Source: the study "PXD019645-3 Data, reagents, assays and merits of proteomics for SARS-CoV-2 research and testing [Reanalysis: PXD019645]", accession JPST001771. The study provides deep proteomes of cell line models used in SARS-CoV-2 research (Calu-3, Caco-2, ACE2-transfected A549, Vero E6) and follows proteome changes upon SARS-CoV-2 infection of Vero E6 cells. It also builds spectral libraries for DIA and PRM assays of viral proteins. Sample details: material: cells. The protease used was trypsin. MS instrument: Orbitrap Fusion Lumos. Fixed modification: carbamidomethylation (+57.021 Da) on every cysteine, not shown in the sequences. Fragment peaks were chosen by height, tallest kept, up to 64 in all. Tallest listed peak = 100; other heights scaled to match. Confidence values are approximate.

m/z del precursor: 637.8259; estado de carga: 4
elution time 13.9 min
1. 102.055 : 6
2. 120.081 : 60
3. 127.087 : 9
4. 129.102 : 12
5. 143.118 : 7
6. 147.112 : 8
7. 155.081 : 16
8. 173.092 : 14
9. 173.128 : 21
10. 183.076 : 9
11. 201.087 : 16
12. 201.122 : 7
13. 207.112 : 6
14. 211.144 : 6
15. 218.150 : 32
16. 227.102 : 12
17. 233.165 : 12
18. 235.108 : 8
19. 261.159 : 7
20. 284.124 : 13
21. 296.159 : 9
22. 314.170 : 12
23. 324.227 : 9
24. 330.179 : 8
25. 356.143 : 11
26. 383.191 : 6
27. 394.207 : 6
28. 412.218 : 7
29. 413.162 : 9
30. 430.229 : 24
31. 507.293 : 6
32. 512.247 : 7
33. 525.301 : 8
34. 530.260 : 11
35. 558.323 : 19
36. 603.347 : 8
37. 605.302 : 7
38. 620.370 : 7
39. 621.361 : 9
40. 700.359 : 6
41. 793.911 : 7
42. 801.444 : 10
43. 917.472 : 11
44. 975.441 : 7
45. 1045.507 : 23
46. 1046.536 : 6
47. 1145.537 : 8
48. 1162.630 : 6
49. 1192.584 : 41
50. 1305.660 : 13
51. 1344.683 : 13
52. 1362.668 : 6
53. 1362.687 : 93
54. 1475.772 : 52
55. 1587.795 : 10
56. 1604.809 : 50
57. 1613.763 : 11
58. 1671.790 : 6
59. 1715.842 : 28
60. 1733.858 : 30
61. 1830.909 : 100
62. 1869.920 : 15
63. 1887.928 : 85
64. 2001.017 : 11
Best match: EALFSLGPEELGLFEDKDKPDAK
Conf.: confident
Not ruled out: none
Theoretical neutral mass: 2547.2744 Da | Error: +0.0 ppm | Intensity explained: 83% | Bonds covered: 17 of 22 | Order not shown by the fragments: E1-A2, F4-S5, E15-D16, K17-D18, P20-D21
Peaks accounted for:
ion	m/z
y1	147.112
y2	218.150
y4	430.229
y5	558.323
y7	801.444
y9	1045.507
y10	1192.584
y11	1305.660
y12	1362.687
y13	1475.772
y14	1604.809
y15	1733.858
y16	1830.909
y17	1887.928
y18	2001.017
b2	201.087
b3	314.170
y1-H2O	129.102
y2-NH3	201.122
y4-H2O	412.218
y12-H2O	1344.683
y14-NH3	1587.795
y14-H2O^2	793.911
y15-H2O	1715.842
y17-H2O	1869.920
b2-H2O	183.076
b3-H2O	296.159
b5-H2O	530.260
b7-H2O	700.359
a1	102.055
a2	173.092
GP-CO internal	127.087
GP internal	155.081
FS-CO internal	207.112
PE internal	227.102
LF-CO internal	233.165
FS internal	235.108
LF internal	261.159
GPE internal	284.124
PEE internal	356.143
immonium F	120.081